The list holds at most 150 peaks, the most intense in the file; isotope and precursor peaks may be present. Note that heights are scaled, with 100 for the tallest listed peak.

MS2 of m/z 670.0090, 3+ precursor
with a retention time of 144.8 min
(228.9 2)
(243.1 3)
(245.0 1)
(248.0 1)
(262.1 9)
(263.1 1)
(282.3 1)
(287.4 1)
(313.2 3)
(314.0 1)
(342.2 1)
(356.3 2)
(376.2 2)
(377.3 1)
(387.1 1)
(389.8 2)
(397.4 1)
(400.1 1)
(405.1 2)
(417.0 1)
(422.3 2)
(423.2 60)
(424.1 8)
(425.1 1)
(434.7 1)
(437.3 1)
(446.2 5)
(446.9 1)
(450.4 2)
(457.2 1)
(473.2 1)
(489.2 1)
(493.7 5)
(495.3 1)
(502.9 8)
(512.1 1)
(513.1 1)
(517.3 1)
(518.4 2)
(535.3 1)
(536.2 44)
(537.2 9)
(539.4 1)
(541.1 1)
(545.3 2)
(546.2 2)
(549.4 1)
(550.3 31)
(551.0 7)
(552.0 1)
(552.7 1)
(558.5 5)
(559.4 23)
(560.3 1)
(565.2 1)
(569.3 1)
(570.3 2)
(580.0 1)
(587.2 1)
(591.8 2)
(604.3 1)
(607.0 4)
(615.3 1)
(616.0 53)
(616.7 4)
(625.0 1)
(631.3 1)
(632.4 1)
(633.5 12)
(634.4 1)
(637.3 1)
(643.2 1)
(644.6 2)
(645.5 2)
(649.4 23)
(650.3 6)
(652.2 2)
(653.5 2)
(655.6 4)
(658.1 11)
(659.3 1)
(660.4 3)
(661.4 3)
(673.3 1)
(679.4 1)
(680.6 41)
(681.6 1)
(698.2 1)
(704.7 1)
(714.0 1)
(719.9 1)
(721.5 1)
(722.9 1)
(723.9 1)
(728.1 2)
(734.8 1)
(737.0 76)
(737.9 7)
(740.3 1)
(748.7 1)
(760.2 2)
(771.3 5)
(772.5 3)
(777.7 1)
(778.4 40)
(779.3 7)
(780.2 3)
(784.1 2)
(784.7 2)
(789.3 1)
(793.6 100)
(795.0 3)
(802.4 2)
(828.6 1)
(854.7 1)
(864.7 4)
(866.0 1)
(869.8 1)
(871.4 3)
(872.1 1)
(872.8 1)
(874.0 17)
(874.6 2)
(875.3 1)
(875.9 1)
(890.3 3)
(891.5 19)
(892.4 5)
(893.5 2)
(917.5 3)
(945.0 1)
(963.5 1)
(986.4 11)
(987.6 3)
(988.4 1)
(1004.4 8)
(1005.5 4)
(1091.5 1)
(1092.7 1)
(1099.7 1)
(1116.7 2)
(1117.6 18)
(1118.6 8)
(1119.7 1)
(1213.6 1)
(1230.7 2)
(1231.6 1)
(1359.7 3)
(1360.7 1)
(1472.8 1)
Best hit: unassigned
Precursor neutral mass: 2007.005 Da

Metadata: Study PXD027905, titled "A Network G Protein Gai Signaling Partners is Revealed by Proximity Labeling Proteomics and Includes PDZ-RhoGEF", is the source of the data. In terms of species, the sample is from Homo sapiens. The peptides come from proteins digested with trypsin. Peptides were fragmented with CID and the spectra were recorded on Orbitrap Fusion. Low-resolution MS/MS; allow 0.5 m/z on fragment masses.